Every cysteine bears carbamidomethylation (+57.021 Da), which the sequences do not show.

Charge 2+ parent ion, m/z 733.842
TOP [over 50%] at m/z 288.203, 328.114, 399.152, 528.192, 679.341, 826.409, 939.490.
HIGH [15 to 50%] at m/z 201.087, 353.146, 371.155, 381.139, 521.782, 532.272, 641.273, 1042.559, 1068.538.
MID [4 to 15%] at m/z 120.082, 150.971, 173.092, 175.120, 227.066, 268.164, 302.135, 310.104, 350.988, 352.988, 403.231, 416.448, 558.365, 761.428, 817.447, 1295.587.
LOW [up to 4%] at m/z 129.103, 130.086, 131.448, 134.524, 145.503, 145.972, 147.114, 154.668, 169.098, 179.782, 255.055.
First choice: [Gln->pyro-Glu]-QDTAELFFEDIR
Reliability: confident
Modifications: cyclisation to pyroglutamate on the N-terminus
Monoisotopic mass: 1465.6725 Da
Intensity explained: 82%
Backbone bonds with an ion: 10 of 11
Protein: Long-chain specific acyl-CoA dehydrogenase, mitochondrial (ACADL, P28330)
Position in protein: 256-267
Peak annotations:
y1	175.120
y2	288.203
y3	403.231
y4	532.272
y5	679.341
y6	826.409
y7	939.490
y8	1068.538
b2	227.066
b3	328.114
b4	399.152
b5	528.192
b6	641.273
b3-H2O	310.104
b4-H2O	381.139
a4	371.155
internal TA	173.092
internal AE	201.087
internal TAE	302.135
imm. F	120.082

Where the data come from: The biological source of the sample is Homo sapiens. Spectra were acquired by HCD fragmentation.